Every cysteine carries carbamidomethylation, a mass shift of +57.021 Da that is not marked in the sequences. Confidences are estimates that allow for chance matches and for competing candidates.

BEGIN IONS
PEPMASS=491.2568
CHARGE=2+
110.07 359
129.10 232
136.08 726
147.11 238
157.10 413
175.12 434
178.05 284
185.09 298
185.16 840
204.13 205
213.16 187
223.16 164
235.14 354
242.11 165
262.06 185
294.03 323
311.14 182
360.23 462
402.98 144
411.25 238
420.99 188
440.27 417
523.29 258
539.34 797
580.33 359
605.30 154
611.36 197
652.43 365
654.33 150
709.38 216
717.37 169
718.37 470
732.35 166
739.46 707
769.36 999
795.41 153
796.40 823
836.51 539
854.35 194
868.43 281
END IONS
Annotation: 147.11: y1, 204.13: y2, 360.23: y3, 523.29: y4, 654.33: y5, 769.36: y6, 868.43: y7, 213.16: b2, 129.10: y1-H2O, 185.16: a2, 136.08: Imm-Y
Shortlist:
- IVDMYK[Formyl]GK	90%
Chemical formula: C44H72N10O13S
Mass error: -1.1 ppm
Intensity explained: 33%
Backbone bonds with an ion: 7 of 7
Stretches of unproven order: none

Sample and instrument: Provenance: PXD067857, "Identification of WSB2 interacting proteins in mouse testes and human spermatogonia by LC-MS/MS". The study's record names Homo sapiens and Mus musculus. Sample conditions: material: testis lysate; treatment: control IgG pull-down. The proteins were cleaved with trypsin. MS used: Orbitrap Fusion Lumos. Note that fragments of known charge are reported as if singly charged.